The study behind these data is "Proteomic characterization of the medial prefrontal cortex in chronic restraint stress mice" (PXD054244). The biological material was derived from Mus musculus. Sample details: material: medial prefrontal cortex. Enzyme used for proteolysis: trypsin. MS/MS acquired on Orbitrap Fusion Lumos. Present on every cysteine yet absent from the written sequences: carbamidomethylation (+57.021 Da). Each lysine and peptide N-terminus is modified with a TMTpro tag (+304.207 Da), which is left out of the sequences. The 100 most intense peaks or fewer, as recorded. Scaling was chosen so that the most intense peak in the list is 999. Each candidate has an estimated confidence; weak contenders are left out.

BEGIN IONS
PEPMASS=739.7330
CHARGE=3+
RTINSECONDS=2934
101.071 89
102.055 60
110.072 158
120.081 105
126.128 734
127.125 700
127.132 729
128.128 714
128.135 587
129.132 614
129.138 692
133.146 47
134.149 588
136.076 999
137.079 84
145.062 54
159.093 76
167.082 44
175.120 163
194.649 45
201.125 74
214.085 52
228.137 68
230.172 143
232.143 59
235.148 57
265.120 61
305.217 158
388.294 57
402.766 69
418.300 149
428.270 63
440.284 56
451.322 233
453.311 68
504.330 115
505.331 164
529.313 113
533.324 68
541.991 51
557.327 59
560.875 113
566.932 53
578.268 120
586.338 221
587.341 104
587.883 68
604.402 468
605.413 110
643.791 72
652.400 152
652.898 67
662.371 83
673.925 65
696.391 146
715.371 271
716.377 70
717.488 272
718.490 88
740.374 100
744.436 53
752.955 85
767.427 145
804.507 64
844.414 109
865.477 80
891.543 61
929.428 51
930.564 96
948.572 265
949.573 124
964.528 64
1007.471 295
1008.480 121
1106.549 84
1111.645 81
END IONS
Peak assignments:
- 175.120: y1
- 232.143: y2
- 529.313: y5
- 586.338: y6
- 715.371: y7
- 844.414: y8
- 1007.471: y9
- 1106.549: y10
- 418.300: b1
- 505.331: b2
- 604.402: b3
- 717.488: b4
- 804.507: b5
- 891.543: b6
- 948.572: b7
- 1111.645: b8
- 930.564: b7-H2O
- 145.062: SG internal
- 201.125: LS internal
- 102.055: imm. E
- 136.076: imm. Y
- 305.217: tag ion
- 126.128: tag reporter
- 127.125: tag reporter
- 127.132: tag reporter
- 128.128: tag reporter
- 128.135: tag reporter
- 129.132: tag reporter
- 129.138: tag reporter
- 133.146: tag reporter
- 134.149: tag reporter
- 137.079: imm. Y iso1
- 587.341: y6 iso1
- 716.377: y7 iso1
- 718.490: b4 iso1
- 949.573: b7 iso1
- 1008.480: y9 iso1
Hits:
1) LSVLSSGYVYEEGPSLGR: very strong
Mods: only the fixed ones; Formula: C93[13C]7H158N22[15N]2O32; Calculated mass: 2216.1650 Da; Bonds covered: 15 of 17; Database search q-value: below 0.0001; From protein: Biotin--protein ligase (Hlcs, Q920N2); Residues: 281-298; Measured neutral mass: 2216.177 Da; Stretches of unproven order: P14-L16